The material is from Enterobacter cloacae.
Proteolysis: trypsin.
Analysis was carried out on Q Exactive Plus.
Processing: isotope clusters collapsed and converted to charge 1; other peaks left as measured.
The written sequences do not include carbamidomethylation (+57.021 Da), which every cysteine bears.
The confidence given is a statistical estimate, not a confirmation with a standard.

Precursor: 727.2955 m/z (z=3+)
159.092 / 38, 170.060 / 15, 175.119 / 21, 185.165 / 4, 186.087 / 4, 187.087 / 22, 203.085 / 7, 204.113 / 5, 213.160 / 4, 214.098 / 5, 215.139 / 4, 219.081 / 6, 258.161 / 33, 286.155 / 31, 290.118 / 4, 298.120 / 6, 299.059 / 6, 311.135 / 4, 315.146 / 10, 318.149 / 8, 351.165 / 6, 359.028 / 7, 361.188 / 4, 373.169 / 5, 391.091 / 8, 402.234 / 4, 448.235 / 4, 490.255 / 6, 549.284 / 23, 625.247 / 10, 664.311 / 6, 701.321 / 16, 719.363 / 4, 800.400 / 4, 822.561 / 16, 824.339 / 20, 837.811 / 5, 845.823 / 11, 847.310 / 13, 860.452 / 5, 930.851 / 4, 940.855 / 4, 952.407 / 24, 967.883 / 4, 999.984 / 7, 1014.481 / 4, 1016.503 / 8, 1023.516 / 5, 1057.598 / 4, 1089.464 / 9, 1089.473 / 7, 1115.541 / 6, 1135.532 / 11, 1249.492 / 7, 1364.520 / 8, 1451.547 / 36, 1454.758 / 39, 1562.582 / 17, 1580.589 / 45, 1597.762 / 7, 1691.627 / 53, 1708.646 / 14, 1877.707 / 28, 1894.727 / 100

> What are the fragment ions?
m/z 175.119: y1 +R
m/z 448.235: y3 +CL
m/z 549.284: y4 +T
m/z 664.311: y5 +D
m/z 824.339: y6 +C
m/z 952.407: y7 +Q
m/z 1089.464: y8 +H
m/z 1249.492: y9 +C
m/z 625.247: y9++
m/z 1364.520: y10 +D
m/z 1451.547: y11 +S
m/z 1580.589: y12 +E
m/z 1708.646: y13 +Q
m/z 1894.727: y14 +W
m/z 286.155: b2 +VW
m/z 1562.582: y12-H2O
m/z 1691.627: y13-NH3
m/z 845.823: y13-H2O++
m/z 1877.707: y14-NH3
m/z 258.161: a2
m/z 315.146: int WQ
m/z 373.169: int WW
m/z 159.092: imm. W

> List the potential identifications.
VWWQESDCHQCDTCLR (confident)